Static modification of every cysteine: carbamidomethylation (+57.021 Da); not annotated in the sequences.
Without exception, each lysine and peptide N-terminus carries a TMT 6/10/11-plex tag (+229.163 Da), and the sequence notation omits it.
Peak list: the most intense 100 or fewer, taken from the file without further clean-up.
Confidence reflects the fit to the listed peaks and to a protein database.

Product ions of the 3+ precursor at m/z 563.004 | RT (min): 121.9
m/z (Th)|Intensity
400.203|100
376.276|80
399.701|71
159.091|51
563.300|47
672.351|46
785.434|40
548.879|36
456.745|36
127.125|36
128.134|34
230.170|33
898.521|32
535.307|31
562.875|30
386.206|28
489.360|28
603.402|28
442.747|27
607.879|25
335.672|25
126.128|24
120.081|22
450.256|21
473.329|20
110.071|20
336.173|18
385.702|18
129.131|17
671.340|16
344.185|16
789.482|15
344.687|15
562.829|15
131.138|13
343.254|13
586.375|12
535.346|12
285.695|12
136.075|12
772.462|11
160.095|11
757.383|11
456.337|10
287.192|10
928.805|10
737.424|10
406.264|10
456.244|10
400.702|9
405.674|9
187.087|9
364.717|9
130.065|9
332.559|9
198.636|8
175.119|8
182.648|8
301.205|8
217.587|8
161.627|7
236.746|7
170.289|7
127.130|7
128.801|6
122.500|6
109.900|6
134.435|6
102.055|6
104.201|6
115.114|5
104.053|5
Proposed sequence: AQNELIWNIK
Probability correct: 99%
Close rivals: nothing close
Elemental formula: C72[13C]8H129N17[15N]2O20 | Theoretical neutral mass: 1685.9870 Da | Share of listed intensity explained: 37% | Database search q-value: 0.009 | Species: Felis catus | Observed mass: 1685.990 Da
Fragment assignments: y1 (376.276), y2 (489.360), y3 (603.402), y4 (789.482), b1 (301.205), b4 (672.351), b5 (785.434), b6 (898.521), y3-NH3 (586.375), y4-NH3 (772.462), immonium E (102.055), immonium W (159.091), intact tag (230.170), reporter ion (126.128), reporter ion (127.125), reporter ion (127.130), reporter ion (128.134), reporter ion (129.131), reporter ion (131.138), immonium W isotope (160.095)

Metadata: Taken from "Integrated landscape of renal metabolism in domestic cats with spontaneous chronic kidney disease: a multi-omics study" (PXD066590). The sample comes from Felis catus. Sample conditions: material: kidney medulla. Enzyme: trypsin. Analysis was carried out on Orbitrap Fusion Lumos.